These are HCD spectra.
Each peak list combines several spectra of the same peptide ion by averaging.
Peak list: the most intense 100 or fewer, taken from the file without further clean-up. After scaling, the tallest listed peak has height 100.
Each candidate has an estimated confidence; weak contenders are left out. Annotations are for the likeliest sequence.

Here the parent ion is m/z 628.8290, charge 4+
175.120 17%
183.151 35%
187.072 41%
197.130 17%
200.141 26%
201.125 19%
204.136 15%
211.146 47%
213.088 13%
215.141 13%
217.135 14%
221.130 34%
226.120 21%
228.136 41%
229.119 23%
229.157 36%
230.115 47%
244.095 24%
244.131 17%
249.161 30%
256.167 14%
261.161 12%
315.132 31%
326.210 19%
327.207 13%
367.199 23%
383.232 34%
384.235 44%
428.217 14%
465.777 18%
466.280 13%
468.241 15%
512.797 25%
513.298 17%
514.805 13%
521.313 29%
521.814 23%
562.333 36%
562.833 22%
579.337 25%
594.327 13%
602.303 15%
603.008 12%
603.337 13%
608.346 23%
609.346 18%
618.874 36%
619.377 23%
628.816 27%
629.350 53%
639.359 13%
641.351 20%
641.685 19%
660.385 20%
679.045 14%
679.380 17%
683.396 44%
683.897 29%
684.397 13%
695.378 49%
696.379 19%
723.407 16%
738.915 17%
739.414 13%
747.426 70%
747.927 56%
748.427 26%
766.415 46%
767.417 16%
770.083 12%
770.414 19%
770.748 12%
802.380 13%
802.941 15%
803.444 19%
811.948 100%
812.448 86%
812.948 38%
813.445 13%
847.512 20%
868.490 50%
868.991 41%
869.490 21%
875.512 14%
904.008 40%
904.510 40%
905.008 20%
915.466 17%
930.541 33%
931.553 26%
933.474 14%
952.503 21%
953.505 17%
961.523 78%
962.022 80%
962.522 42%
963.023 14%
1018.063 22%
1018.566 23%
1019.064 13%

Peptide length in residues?
It has 22 residues.

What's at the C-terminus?
It is arginine (R).

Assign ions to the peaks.
175.120 is y1 +R; 660.385 is y6; 512.797 is y9²⁺ +HRA; 562.333 is y10²⁺ +V; 618.874 is y11²⁺ +I; 683.396 is y12²⁺ +E; 747.426 is y13²⁺ +Q; 811.948 is y14²⁺ +E; 868.490 is y15²⁺ +L; 904.008 is y16²⁺ +A; 603.008 is y16³⁺; 961.523 is y17²⁺ +D; 641.351 is y17³⁺; 1018.063 is y18²⁺ +L; 679.045 is y18³⁺; 187.072 is b2 +AD; 315.132 is b3 +Q; 738.915 is y13-NH3²⁺; 802.941 is y14-H2O²⁺; 513.298 is y9²⁺ 13C; 562.833 is y10²⁺ 13C; 603.337 is y16³⁺ 13C; 619.377 is y11²⁺ 13C; 641.685 is y17³⁺ 13C; 679.380 is y18³⁺ 13C; 683.897 is y12²⁺ 13C; 684.397 is y12²⁺ 13C2; 739.414 is y13-NH3²⁺ 13C; 747.927 is y13²⁺ 13C; 748.427 is y13²⁺ 13C2; 803.444 is y14-H2O²⁺ 13C; 812.448 is y14²⁺ 13C; 812.948 is y14²⁺ 13C2; 813.445 is y14²⁺ 13C3; 868.991 is y15²⁺ 13C; 869.490 is y15²⁺ 13C2; 904.510 is y16²⁺ 13C; 905.008 is y16²⁺ 13C2; 962.022 is y17²⁺ 13C; 962.522 is y17²⁺ 13C2; 963.023 is y17²⁺ 13C3; 1018.566 is y18²⁺ 13C; 1019.064 is y18²⁺ 13C2

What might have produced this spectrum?
ADQYLDALEQEIVHRAPLFAGR (very high)

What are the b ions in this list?
b2 and b3.